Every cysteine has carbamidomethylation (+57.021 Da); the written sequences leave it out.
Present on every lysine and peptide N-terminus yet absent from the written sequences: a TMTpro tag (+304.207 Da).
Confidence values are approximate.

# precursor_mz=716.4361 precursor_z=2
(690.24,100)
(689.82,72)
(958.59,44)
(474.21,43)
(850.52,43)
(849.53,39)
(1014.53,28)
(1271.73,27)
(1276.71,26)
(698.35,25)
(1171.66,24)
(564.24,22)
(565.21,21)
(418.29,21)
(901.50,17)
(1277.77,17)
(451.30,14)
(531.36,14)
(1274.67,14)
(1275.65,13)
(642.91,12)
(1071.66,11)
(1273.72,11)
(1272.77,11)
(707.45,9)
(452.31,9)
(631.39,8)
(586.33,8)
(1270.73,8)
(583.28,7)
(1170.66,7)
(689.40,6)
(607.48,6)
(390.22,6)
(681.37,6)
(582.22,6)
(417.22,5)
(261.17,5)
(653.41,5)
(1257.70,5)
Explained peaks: {"390.22": "a1", "418.29": "b1", "451.30": "y8 2+", "474.21": "y3", "531.36": "b2", "631.39": "a4", "707.45": "precursor-H2O 2+", "901.50": "y8", "958.59": "b7", "1014.53": "y9", "1071.66": "b8", "1257.70": "b9"}
Leading candidate: LLGAALDLWR
Match confidence: 0.99
Elemental formula: C61[13C]7H111N15[15N]2O16 | Monoisotopic mass: 1430.8570 Da | Mass error: +0.4 ppm | Matched intensity: 28% | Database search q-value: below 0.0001 | Protein match: Regulatory protein (KY5_0473c, A0A291Q180) | Residues: 148-157

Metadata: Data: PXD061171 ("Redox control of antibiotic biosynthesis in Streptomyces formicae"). The analysed material came from Streptomyces formicae. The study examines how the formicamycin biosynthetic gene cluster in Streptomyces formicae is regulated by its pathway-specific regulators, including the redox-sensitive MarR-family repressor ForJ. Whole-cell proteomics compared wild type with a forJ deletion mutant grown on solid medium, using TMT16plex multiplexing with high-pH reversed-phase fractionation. The sample: material: whole-cell biomass; medium: SFM agar; time: 5 days growth. Protease: trypsin. Mass spectrometer Orbitrap Eclipse, fragmentation CID. Fragment tolerance: 0.5 m/z.